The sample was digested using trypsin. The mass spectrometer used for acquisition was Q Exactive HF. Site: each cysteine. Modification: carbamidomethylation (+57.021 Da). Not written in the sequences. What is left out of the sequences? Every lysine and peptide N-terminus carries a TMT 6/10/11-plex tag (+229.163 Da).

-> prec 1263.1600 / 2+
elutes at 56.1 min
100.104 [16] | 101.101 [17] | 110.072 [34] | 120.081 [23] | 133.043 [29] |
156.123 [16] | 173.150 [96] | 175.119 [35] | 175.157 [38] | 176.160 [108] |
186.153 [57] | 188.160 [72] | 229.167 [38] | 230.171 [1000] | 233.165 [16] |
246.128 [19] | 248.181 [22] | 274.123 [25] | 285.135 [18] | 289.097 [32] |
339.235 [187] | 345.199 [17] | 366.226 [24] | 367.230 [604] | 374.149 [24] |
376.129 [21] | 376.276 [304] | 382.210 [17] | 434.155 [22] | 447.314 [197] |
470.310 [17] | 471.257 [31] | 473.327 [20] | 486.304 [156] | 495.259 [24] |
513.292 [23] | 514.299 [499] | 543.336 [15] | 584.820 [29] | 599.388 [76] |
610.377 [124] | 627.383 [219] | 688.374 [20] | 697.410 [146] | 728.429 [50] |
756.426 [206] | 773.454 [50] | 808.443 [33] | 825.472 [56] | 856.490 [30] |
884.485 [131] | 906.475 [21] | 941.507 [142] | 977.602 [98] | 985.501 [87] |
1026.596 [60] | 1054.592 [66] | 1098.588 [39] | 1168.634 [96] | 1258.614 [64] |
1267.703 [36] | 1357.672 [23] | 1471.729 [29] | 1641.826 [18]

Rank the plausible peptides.
HFIEQGINVCLCQSYAK, probability 99%

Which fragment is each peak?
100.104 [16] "?" | 101.101 [17] "?" | 110.072 [34] "Imm-H" | 120.081 [23] "Imm-F" | 133.043 [29] "Imm-C(cam)" |
156.123 [16] "?" | 173.150 [96] "?" | 175.119 [35] "?" | 175.157 [38] "?" | 176.160 [108] "?" |
186.153 [57] "?" | 188.160 [72] "?" | 229.167 [38] "?" | 230.171 [1000] "whole tag" | 233.165 [16] "?" |
246.128 [19] "CL-28 internal" | 248.181 [22] "?" | 274.123 [25] "CL internal" | 285.135 [18] "?" | 289.097 [32] "CQ internal" |
339.235 [187] "a_1" | 345.199 [17] "?" | 366.226 [24] "?" | 367.230 [604] "b_1" | 374.149 [24] "NVC internal" |
376.129 [21] "CQS internal" | 376.276 [304] "y_1" | 382.210 [17] "?" | 434.155 [22] "CLC internal" | 447.314 [197] "y_2" |
470.310 [17] "?" | 471.257 [31] "?" | 473.327 [20] "?" | 486.304 [156] "a_2" | 495.259 [24] "?" |
513.292 [23] "?" | 514.299 [499] "b_2" | 543.336 [15] "?" | 584.820 [29] "b_8(2+)" | 599.388 [76] "a_3" |
610.377 [124] "y_3" | 627.383 [219] "b_3" | 688.374 [20] "?" | 697.410 [146] "y_4" | 728.429 [50] "a_4" |
756.426 [206] "b_4" | 773.454 [50] "?" | 808.443 [33] "y_5-17" | 825.472 [56] "y_5" | 856.490 [30] "a_5" |
884.485 [131] "b_5" | 906.475 [21] "?" | 941.507 [142] "b_6" | 977.602 [98] "?" | 985.501 [87] "y_6" |
1026.596 [60] "a_7" | 1054.592 [66] "b_7" | 1098.588 [39] "y_7" | 1168.634 [96] "b_8" | 1258.614 [64] "y_8" |
1267.703 [36] "b_9" | 1357.672 [23] "?" | 1471.729 [29] "y_10" | 1641.826 [18] "y_12"

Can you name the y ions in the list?
y1, y2, y3, y4, y5, y6, y7, y8, y10 and y12.

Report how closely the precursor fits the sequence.
The expected m/z is 1263.1559, making the error +3.3 ppm.

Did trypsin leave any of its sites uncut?
None.